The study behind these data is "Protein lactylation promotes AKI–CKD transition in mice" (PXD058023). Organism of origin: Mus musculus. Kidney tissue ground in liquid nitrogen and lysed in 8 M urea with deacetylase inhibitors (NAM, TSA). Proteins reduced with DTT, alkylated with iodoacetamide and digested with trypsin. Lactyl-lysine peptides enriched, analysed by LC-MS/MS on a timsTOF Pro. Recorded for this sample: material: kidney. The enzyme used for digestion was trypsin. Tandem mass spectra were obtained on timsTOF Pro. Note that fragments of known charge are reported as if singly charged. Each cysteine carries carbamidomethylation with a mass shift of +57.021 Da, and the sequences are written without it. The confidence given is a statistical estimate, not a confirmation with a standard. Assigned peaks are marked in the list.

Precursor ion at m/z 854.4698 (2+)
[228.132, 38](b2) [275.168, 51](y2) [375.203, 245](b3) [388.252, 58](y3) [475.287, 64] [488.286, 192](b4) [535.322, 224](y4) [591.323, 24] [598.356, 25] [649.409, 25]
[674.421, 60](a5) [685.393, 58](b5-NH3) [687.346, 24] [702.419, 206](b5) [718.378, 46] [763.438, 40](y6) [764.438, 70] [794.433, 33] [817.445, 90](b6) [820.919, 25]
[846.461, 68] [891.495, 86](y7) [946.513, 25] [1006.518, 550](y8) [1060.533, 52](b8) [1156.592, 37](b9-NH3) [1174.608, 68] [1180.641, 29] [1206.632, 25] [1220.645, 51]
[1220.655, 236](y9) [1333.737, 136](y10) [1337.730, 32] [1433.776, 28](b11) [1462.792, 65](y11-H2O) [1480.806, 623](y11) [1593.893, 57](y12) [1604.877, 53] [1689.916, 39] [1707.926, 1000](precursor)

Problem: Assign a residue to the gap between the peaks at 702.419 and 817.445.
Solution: Delta = 115.026; match: aspartate (D) (residue mass 115.027).

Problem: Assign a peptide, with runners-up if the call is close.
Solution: NIFLK[hydroxyisobutyryl]DQDIFIQK
Confidence in the match: very likely

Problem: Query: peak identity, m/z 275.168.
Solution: The peak at m/z 275.168 comes from y2, that is, the last 2 residues (QK), charge 1+.